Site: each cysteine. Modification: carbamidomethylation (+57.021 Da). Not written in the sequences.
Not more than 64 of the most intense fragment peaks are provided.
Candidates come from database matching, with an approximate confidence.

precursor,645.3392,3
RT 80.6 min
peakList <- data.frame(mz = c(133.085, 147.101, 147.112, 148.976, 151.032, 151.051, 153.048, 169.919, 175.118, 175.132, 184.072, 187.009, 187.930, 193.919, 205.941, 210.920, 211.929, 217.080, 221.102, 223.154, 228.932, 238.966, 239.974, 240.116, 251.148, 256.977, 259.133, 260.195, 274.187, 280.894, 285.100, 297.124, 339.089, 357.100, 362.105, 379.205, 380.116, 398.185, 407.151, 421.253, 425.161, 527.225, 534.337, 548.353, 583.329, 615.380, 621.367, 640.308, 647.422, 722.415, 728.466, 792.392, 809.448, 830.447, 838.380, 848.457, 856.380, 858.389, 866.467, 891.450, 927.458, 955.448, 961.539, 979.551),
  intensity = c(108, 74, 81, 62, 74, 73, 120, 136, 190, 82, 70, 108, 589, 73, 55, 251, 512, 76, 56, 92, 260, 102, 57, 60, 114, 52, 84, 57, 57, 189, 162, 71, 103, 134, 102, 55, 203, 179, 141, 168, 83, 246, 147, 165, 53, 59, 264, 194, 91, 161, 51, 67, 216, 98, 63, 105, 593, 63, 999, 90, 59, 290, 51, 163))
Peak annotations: 175.118 [y1 +R], 274.187 [y2 +V], 421.253 [y3 +F], 534.337 [y4 +L], 621.367 [y5 +S], 722.415 [y6 +T], 809.448 [y7 +S], 866.467 [y8 +G], 979.551 [y9 +L], 285.100 [b2 +M(ox)H], 398.185 [b3 +I], 527.225 [b4 +E], 640.308 [b5 +I], 856.380 [b7 +TD], 955.448 [b8 +V], 848.457 [y8-H2O], 961.539 [y9-H2O], 221.102 [b2-CH4SO], 891.450 [b8-CH4SO], 927.458 [a8], 217.080 [internal TD], 223.154 [internal HI-CO], 251.148 [internal HI]
Leading candidate: M(ox)HIEITDVLGSTSLFVR 99%
Modified residues: oxidation on M1 | Molecular formula: C85H140N22O27S | Calculated monoisotopic mass: 1932.9979 Da | Intensity explained: 49% | Cleavages seen: 14 of 16 | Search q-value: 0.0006

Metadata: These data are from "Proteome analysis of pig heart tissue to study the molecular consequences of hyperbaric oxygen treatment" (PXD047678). Material from Sus scrofa domesticus was analysed. Heart tissue minced, Triton X-100 extraction into pellet (myofilaments) and supernatant, SDS solubilisation, FASP digestion, C18/SCX stage-tip fractionation; nanoLC-MS/MS on Q Exactive, C18 column, data-dependent acquisition, positive mode. Conditions of this sample: material: heart tissue (left ventricle); treatment: control (normobaric ventilation); extract: Triton X-100 soluble supernatant. Proteins were digested with trypsin. Tandem mass spectra were obtained on Q Exactive by means of HCD fragmentation.